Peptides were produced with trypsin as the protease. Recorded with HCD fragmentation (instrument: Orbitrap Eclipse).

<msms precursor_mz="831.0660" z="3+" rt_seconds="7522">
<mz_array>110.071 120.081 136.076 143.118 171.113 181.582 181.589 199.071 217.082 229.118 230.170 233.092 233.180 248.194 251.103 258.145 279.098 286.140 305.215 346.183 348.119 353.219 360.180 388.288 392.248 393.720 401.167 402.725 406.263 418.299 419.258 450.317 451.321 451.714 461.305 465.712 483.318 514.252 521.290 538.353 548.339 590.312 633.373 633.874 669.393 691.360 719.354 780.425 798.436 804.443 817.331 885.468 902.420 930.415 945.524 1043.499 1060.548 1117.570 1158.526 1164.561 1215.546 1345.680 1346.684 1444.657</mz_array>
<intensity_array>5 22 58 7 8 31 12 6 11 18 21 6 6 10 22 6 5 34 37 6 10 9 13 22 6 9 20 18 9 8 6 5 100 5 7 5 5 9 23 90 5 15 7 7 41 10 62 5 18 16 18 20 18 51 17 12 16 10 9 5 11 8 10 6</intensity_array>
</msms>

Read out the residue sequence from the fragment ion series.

The precursor at m/z 831.0660, charge 3+, has a neutral mass of 2490.176 Da.

Reading from the C-terminal end, the y series starts at water plus a proton (19.018):
y1 451.321: +432.303 = K(+304.21)
y2 538.353: +87.032 = S
y3 669.393: +131.040 = M
y4 798.436: +129.043 = E
y5 885.468: +87.032 = S
From the last y ion to the intact peptide (MH+): 1605.72 = residues not identified by this step

Reading from the N-terminal end, the b series starts at a proton (1.007):
b1 406.263: +405.256 = T with the terminal +304.21
b2 521.290: +115.027 = D
b 817.331: +296.041 = residues not identified by this step
b 930.415: +113.084 = L/I
b 1043.499: +113.084 = L/I
b 1158.526: +115.027 = D
b 1215.546: +57.020 = G

Given the precursor mass, the b ion at 1215.546 and the y ion at 885.468 break bonds that are 391.18 apart: residues not identified by this step

So far the sequence reads (tmtpro)-TD<296.041>LLDG<391.18>SEMSK(tmtpro), with masses in place of the unread parts. Any L could be I.

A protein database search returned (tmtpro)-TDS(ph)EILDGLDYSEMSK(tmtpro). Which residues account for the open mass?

296.041: S(ph)E, 296.041 by calculation
391.18: LDY, 391.174 by calculation
The peptide's calculated mass is 2490.173 Da.

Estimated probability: 99%
Identified fragments: 136.08 [immonium Y]; 143.12 [internal GL-CO]; 171.11 [internal GL]; 199.07 [internal SE-H2O]; 217.08 [internal SE]; 229.12 [internal LD]; 233.09 [internal YS-H2O]; 251.10 [internal YS]; 279.10 [internal DY]; 286.14 [internal LDG]; 305.22 [whole tag]; 401.17 [internal DGLD]; 406.26 [b1]; 451.32 [y1]; 521.29 [b2]; 538.35 [y2]; 590.31 [b3-H3PO4]; 669.39 [y3]; 719.35 [b4-H3PO4]; 780.43 [y4-H2O]; 798.44 [y4]; 817.33 [b4]; 885.47 [y5]; 902.42 [a5]; 930.42 [b5]; 945.52 [b6-H3PO4]; 1043.50 [b6]; 1060.55 [b7-H3PO4]; 1117.57 [b8-H3PO4]; 1158.53 [b7]; 1215.55 [b8]; 1345.68 [b10-H3PO4]; 1346.68 [b10-H3PO4 isotope]